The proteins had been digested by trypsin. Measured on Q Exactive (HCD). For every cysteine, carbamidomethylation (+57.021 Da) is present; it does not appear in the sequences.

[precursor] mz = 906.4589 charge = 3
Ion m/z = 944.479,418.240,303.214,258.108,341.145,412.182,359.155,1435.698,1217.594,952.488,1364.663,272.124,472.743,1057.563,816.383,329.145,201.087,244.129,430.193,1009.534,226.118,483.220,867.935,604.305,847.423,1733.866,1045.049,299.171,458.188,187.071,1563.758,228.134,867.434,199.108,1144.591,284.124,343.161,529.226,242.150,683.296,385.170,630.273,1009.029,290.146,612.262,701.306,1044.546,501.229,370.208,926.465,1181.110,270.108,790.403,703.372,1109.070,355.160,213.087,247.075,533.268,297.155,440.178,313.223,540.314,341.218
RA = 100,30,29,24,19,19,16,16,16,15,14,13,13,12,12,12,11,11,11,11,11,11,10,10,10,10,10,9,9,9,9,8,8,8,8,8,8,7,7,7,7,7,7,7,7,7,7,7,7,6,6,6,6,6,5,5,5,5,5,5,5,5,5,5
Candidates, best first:
1. TAADAAEAIGIGLQAFCIPGSVADDRK (confidence 0.99)
Modified residues: only the fixed ones
Error: +2.1 ppm
Bonds covered: 21 of 26
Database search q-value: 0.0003
Neutral mass: 2716.355 Da
Peak annotations:
m/z 944.479: y9
m/z 418.240: y3
m/z 303.214: y2
m/z 258.108: AAD internal
m/z 341.145: b4-H2O
m/z 412.182: b5-H2O
m/z 359.155: b4
m/z 1435.698: y13
m/z 1217.594: y11
m/z 952.488: y18 2+
m/z 1364.663: y12
m/z 272.124: AAE internal
m/z 472.743: y9 2+
m/z 1057.563: y10
m/z 329.145: AADA internal
m/z 201.087: AE internal
m/z 244.129: b3
m/z 430.193: b5
m/z 1009.534: y19 2+ M+1
m/z 226.118: b3-H2O
m/z 483.220: b6-H2O
m/z 867.935: y16 2+ M+1
m/z 604.305: y5
m/z 847.423: y8
m/z 1733.866: y16
m/z 1045.049: y20 2+ M+1
m/z 299.171: GLQ internal
m/z 187.071: AD internal
m/z 1563.758: y14
m/z 228.134: GIG internal
m/z 867.434: y16 2+
m/z 1144.591: y22 2+
m/z 343.161: AAEA internal
m/z 242.150: LQ internal
m/z 683.296: b8-H2O
m/z 630.273: b7
m/z 1009.029: y19 2+
m/z 612.262: b7-H2O
m/z 701.306: b8
m/z 1044.546: y20 2+
m/z 501.229: b6
m/z 370.208: GLQA internal
m/z 926.465: y9-H2O
m/z 790.403: y7
m/z 703.372: y6
m/z 1109.070: y21 2+
m/z 533.268: y4
m/z 341.218: IGIG internal